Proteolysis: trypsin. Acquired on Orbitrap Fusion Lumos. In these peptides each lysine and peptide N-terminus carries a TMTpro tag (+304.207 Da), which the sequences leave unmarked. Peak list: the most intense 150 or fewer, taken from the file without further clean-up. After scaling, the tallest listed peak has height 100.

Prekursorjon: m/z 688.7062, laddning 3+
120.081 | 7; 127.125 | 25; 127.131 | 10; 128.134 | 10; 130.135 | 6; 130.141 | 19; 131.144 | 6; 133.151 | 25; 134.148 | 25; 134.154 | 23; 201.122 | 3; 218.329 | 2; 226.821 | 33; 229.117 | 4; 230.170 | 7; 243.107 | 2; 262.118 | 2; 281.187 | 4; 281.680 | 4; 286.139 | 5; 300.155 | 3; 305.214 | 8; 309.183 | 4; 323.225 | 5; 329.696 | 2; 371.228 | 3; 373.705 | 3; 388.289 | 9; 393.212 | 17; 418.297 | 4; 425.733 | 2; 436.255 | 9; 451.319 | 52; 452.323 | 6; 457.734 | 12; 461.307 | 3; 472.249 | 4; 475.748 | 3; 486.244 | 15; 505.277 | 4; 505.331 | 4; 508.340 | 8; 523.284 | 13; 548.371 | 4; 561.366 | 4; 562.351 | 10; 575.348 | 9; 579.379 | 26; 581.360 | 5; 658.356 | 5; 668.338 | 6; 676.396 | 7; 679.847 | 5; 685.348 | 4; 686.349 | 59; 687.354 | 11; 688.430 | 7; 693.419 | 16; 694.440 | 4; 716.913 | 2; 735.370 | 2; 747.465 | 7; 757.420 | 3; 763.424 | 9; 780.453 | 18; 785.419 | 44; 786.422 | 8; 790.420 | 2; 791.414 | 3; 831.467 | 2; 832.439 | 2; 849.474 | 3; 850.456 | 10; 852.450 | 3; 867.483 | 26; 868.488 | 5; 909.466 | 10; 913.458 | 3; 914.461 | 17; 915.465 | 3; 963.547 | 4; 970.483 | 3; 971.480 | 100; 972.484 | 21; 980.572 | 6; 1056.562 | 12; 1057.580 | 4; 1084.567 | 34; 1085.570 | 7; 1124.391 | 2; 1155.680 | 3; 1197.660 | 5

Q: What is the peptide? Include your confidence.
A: MSYVEGLLSSNQK
Match probability: 90%
Next best: none in contention

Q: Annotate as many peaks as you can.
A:
reporter ion: 127.125
reporter ion: 127.131
reporter ion: 128.134
reporter ion: 130.135
reporter ion: 130.141
reporter ion: 131.144
reporter ion: 133.151
reporter ion: 134.148
reporter ion: 134.154
int. LS: 201.122
int. VE: 229.117
int. NQ: 243.107
y2-NH3(2+): 281.680
int. VEG: 286.139
int. EGL: 300.155
whole tag: 305.214
int. GLLS: 371.228
y5-NH3(2+): 425.733
b1: 436.255
y1: 451.319
y1 13C: 452.323
b2-H2O: 505.277
b2: 523.284
y2-H2O: 561.366
y2-NH3: 562.351
y2: 579.379
a3: 658.356
b3-H2O: 668.338
y3-NH3: 676.396
b3: 686.349
b3 13C: 687.354
y3: 693.419
a4: 757.420
y4-NH3: 763.424
y4: 780.453
b4: 785.419
b4 13C: 786.422
y5-H2O: 849.474
y5-NH3: 850.456
y5: 867.483
y5 13C: 868.488
b5: 914.461
b5 13C: 915.465
y6-NH3: 963.547
b6: 971.480
b6 13C: 972.484
y6: 980.572
b7: 1084.567
b7 13C: 1085.570
b8: 1197.660